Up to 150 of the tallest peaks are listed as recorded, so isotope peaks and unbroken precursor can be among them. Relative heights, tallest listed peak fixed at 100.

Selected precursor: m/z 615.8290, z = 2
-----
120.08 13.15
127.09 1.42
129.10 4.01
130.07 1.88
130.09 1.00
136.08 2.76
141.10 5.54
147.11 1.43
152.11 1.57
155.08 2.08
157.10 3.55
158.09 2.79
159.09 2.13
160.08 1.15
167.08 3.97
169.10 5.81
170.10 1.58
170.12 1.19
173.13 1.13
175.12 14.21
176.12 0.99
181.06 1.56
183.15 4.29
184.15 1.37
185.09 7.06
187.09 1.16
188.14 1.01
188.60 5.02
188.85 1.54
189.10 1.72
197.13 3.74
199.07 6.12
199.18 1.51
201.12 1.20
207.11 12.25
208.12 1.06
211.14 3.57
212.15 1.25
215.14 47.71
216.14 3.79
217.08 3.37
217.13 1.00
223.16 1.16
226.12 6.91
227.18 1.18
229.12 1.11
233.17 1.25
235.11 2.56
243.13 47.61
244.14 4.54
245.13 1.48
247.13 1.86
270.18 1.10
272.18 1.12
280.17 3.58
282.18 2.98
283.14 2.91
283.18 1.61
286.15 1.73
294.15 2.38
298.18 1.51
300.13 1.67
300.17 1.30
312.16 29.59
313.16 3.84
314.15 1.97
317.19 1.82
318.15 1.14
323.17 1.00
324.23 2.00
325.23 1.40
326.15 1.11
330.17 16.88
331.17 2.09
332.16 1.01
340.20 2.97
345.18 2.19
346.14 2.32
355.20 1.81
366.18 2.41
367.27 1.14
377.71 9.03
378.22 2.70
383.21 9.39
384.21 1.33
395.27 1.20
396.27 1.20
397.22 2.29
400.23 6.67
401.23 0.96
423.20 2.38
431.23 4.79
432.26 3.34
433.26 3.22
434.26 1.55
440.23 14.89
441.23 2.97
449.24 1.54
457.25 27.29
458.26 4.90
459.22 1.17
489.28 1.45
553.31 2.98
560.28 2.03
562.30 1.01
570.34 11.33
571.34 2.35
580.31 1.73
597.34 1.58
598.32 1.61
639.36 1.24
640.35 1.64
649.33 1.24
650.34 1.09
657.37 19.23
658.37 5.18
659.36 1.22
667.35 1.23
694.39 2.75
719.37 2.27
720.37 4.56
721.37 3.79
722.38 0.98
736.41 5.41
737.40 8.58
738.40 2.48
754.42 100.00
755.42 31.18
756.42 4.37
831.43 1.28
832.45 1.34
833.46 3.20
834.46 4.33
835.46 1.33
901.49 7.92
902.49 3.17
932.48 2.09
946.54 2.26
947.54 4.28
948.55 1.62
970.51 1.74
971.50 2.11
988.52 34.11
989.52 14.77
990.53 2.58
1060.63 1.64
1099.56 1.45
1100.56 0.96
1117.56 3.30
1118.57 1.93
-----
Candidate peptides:
- LESFPSIGPQR (99%)
Molecular formula: C55H87N15O17
Calculated mass: 1229.6404 Da
Intensity explained: 79%
Taxon: Homo sapiens
Order not shown by the fragments: P9-Q10
Fragment matches:
  175.12 y1 +R
  400.23 y3 +PQ
  457.25 y4 +G
  570.34 y5 +I
  657.37 y6 +S
  754.42 y7 +P
  377.71 y7++
  901.49 y8 +F
  988.52 y9 +S
  1117.56 y10 +E
  243.13 b2 +LE
  330.17 b3 +S
  831.43 b8
  158.09 y1-NH3
  286.15 y2-NH3
  383.21 y3-NH3
  440.23 y4-NH3
  553.31 y5-NH3
  639.36 y6-H2O
  640.35 y6-NH3
  736.41 y7-H2O
  737.40 y7-NH3
  970.51 y9-H2O
  971.50 y9-NH3
  1099.56 y10-H2O
  312.16 b3-H2O
  459.22 b4-H2O
  215.14 a2
  127.09 GP-CO internal
  155.08 GP internal
  157.10 PS-CO internal
  167.08 PS-H2O internal
  173.13 SI-CO internal
  185.09 PS internal
  199.07 ES-H2O internal
  201.12 SI internal
  207.11 SF-CO internal
  217.08 ES internal
  217.13 FP-CO internal
  226.12 PQ internal
  235.11 SF internal
  245.13 FP internal
  280.17 PSI-H2O internal
  283.14 GPQ internal
  298.18 PSI internal
  314.15 SFP-H2O internal
  332.16 SFP internal
  355.20 PSIG internal
  580.31 PSIGPQ internal
  120.08 imm. F
  176.12 y1 isotope
  208.12 SF-CO internal isotope
  216.14 a2 isotope
  244.14 b2 isotope
  313.16 b3-H2O isotope
  331.17 b3 isotope
  378.22 y7++ isotope
  384.21 y3-NH3 isotope
  401.23 y3 isotope
  441.23 y4-NH3 isotope
  458.26 y4 isotope
  571.34 y5 isotope
  658.37 y6 isotope
  738.40 y7-NH3 isotope
  755.42 y7 isotope
  756.42 y7 2nd isotope
  902.49 y8 isotope
  989.52 y9 isotope
  990.53 y9 2nd isotope
  1100.56 y10-H2O isotope
  1118.57 y10 isotope

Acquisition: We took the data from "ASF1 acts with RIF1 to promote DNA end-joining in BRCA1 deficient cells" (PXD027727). Sample origin: Homo sapiens. Sample details: strain: HEK293T; material: cells; genotype: overexpression of SFB-tagged ASF1A; treatment: bait: SFB-ASF1A; extract: tandem affinity purification. The sample was digested using trypsin. For these measurements the instrument was Q Exactive HF and fragmentation was done by HCD.